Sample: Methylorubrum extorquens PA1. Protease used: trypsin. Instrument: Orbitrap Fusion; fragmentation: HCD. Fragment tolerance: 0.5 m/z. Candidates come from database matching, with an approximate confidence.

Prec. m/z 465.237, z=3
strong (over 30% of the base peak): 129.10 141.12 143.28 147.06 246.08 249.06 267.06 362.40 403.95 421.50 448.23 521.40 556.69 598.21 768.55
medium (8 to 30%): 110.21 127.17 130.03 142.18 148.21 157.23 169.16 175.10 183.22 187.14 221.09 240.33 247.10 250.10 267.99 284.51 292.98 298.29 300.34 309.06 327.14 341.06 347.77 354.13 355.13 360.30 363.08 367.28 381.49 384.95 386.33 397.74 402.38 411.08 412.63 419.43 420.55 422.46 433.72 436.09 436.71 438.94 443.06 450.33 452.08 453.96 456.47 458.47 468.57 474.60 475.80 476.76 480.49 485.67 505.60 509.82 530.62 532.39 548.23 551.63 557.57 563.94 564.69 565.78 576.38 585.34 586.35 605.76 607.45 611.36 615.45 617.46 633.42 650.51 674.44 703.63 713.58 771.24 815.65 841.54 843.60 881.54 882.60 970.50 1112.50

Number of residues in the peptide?
It has 13 residues.

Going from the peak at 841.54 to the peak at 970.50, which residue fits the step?
Spacing 128.96 -> glutamate (E), residue mass 129.04.

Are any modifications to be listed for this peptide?
Modifications to report: none.

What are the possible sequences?
#1 LAPAAEGAQHSWR, 99%

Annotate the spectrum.
110.21 immonium H, 157.23 a2 or y1-H2O, 175.10 y1, 403.95 y11+++, 421.50 y7++, 448.23 y3, 485.67 y8++, 521.40 y9++, 556.69 y10++, 585.34 y4, 841.54 y7, 970.50 y8, 1112.50 y10

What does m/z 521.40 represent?
You are looking at y9++ at m/z 521.40, which corresponds to the last 9 residues (AEGAQHSWR), charge 2+.

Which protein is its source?
Trehalase (KEC54_25845, A0AAX3WI83), residues 54 to 66; the same sequence is also encoded elsewhere (other genes: 2).

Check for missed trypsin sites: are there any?
Zero missed sites.

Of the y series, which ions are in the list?
y1, y3, y4, y7, y8, y9, y10 and y11.